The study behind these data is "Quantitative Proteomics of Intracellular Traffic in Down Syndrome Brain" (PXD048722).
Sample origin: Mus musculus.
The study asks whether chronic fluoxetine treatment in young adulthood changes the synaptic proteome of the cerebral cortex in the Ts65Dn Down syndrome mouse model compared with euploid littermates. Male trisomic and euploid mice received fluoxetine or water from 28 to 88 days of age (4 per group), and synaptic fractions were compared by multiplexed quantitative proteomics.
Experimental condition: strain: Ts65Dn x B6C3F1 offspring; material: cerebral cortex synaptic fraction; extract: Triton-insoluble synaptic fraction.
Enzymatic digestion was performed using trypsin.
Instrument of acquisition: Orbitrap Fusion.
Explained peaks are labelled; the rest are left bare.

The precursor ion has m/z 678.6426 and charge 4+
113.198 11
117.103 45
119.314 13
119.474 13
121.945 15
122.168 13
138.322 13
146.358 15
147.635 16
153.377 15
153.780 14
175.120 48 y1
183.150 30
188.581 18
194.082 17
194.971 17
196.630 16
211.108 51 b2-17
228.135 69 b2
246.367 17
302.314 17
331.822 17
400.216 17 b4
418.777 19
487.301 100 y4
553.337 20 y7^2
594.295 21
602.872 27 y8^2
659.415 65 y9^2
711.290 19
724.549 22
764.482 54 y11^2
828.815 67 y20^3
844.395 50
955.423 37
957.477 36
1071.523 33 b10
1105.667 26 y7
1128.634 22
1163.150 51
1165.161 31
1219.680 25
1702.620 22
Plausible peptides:
1. VQTASGQRQDLPILVAK[TMTpro]DNVVR (prob. 0.90)
Modifications: a TMTpro tag on K17
Chemical formula: C111[13C]7H204N34[15N]2O36
Theoretical neutral mass: 2710.5415 Da
Precursor mass error: -0.1 ppm
Share of listed intensity explained: 46%
Bond coverage: 9 of 21
Source protein: Neurocan core protein (Ncan, P55066)
Protein's organism: Mus musculus
Order taken from the database: V1-Q2, T3-A4, S5-D10, P12-I13, A16-D18, N19-V21